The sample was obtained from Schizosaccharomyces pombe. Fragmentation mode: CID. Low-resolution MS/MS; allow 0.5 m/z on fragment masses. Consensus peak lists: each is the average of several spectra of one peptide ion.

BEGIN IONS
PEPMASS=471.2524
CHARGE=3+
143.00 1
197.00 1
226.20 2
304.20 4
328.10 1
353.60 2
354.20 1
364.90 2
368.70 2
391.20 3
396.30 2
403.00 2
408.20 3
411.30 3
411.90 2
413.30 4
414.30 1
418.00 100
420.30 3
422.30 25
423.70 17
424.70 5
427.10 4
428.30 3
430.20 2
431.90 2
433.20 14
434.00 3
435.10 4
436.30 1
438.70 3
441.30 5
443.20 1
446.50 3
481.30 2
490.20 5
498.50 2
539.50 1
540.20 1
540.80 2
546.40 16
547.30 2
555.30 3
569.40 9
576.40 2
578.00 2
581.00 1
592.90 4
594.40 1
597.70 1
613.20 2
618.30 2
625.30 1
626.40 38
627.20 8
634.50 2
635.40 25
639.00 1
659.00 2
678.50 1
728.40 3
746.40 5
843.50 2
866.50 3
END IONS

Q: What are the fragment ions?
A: y2+ at 304.20; y3+ at 433.20; y4+ at 546.40; y6+ at 746.40; y7+ at 843.50; y7++ at 422.30; y11++ at 635.40; b6+ at 569.40; b9+ at 866.50; y6-H2O+ at 728.40; y7-H2O++ at 413.30; y11-H2O++ at 626.40; b10-H2O++ at 481.30; y4+ M+1 at 547.30

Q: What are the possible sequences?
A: AAPTEVPSILEER
Confidence: 99%

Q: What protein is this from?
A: ATP synthase subunit alpha, mitochondrial (atp1, P24487), residues 31 to 43.

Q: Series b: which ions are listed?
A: b6 and b9.